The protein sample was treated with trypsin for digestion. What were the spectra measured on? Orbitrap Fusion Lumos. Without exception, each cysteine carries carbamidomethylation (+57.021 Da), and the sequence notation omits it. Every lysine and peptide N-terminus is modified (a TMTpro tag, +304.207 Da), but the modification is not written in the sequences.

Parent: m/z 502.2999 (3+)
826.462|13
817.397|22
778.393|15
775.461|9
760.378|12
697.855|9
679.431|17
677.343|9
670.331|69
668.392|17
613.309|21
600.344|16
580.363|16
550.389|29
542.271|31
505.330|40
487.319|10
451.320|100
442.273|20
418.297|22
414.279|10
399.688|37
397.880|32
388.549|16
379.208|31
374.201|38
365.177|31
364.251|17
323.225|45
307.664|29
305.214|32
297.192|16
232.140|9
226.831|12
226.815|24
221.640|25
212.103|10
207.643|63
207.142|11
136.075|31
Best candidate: LSYTGEVK
Posterior probability: 99%
Modified residues: only the fixed ones | Calculated monoisotopic mass: 1503.8794 Da | Precursor error: -1.0 ppm | Neutral mass: 1503.878 Da | Residues whose order the peaks leave open: T4-G5
Annotated peaks:
immonium Y	136.075
cleaved tag	305.214
b(1)	418.297
y(1)	451.320
b(2)-H2O	487.319
b(2)	505.330
y(2)	550.389
b(3)	668.392
y(3)	679.431
b(5)	826.462